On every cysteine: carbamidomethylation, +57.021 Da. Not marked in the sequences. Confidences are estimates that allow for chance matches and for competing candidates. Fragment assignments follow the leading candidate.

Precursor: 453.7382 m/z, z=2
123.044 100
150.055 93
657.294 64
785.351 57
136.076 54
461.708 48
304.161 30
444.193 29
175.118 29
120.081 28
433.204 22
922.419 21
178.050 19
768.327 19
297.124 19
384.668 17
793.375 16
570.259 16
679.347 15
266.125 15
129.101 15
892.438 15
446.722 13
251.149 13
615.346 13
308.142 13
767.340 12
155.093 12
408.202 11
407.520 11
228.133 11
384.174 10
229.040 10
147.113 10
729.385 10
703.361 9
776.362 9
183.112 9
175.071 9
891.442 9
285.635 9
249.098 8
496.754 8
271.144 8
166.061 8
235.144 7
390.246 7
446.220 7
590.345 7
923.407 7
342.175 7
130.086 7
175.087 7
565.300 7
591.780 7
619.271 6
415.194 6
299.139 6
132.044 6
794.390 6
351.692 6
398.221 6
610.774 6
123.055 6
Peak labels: y(1) +K 147.11; y(5) 565.30; y(6) +N 679.35; y(7) +N 793.38; b(2) +LN 228.13; b(3) +N 342.18; y(1)-H2O 129.10; y(1)-NH3 130.09; y(6)-CH4SO 615.35; y(7)-CH4SO 729.39; y(7)-NH3 776.36
Candidate: LNNLM[Oxidation]ASK
Certainty: probable
Lower-ranked matches: none
Elemental formula: C37H67N11O13S; Theoretical neutral mass: 905.4641 Da; Precursor mass error: -2.4 ppm; Precursor neutral mass: 905.462 Da

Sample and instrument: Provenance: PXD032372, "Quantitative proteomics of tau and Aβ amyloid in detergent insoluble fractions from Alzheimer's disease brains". Species: Homo sapiens. Experimental condition: material: frontal cortex; clinical group: Alzheimer's disease. The proteins underwent trypsin digestion. For these measurements the instrument was Orbitrap Eclipse and fragmentation was done by HCD.